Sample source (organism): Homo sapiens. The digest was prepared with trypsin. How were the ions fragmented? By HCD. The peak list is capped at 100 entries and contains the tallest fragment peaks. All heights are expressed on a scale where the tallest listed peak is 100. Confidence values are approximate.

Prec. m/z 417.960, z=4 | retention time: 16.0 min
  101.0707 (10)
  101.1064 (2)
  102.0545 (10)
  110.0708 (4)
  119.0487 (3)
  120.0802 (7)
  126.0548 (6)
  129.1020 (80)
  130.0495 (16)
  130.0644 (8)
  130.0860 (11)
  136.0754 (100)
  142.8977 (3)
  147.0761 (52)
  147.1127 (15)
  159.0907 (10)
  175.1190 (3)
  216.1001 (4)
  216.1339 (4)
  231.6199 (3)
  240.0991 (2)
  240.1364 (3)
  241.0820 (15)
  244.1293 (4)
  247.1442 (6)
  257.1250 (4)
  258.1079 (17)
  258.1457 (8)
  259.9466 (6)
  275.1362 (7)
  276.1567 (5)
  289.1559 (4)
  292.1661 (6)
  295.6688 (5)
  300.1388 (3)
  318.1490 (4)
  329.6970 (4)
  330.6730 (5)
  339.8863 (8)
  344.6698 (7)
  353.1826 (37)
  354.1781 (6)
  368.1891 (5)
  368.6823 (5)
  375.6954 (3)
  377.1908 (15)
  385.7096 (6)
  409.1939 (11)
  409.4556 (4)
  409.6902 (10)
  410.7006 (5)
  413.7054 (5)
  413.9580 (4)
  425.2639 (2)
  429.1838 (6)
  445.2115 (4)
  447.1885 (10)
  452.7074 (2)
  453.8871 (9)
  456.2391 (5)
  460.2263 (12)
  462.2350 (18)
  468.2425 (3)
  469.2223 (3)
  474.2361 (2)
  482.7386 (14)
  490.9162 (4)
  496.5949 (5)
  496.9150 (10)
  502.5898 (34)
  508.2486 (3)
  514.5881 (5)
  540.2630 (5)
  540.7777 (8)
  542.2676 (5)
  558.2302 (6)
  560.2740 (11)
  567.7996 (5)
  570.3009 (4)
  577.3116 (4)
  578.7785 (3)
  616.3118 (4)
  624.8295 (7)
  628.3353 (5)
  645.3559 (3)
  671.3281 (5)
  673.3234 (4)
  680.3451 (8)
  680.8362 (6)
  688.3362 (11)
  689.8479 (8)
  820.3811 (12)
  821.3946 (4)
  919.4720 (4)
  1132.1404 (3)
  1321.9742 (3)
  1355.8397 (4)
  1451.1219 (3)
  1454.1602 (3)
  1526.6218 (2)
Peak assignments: 147.1127 -> y1, 276.1567 -> y2, 462.2350 -> y3, 231.6199 -> y3++, 295.6688 -> y4++, 353.1826 -> y5++, 820.3811 -> y6, 410.7006 -> y6++, 460.2263 -> y7++, 567.7996 -> y9++, 502.5898 -> y12+++, 292.1661 -> b2, 375.6954 -> b6++, 482.7386 -> b8++, 540.2630 -> b9++, 508.2486 -> b12+++, 129.1020 -> y1-H2O, 130.0860 -> y1-NH3, 258.1457 -> y2-H2O, 445.2115 -> y3-NH3, 688.3362 -> y5-NH3, 344.6698 -> y5-NH3++, 616.3118 -> y10-NH3++, 680.8362 -> y11-NH3++, 275.1362 -> b2-NH3, 474.2361 -> b8-NH3++, 413.7054 -> p-NH3++++, 101.1064 -> Imm-K, 102.0545 -> Imm-E, 136.0754 -> Imm-Y, 159.0907 -> Imm-W, 413.9580 -> p-NH3++++ isotope
Putative IDs:
* YKENSKVDDKWEK (0.99)
Theoretical neutral mass: 1667.8155 Da
Explained intensity: 51%
From protein: Vacuolar protein sorting-associated protein 35 (VPS35, Q96QK1)
Location: 543-555
Protein's organism: Homo sapiens
Precursor neutral mass: 1667.811 Da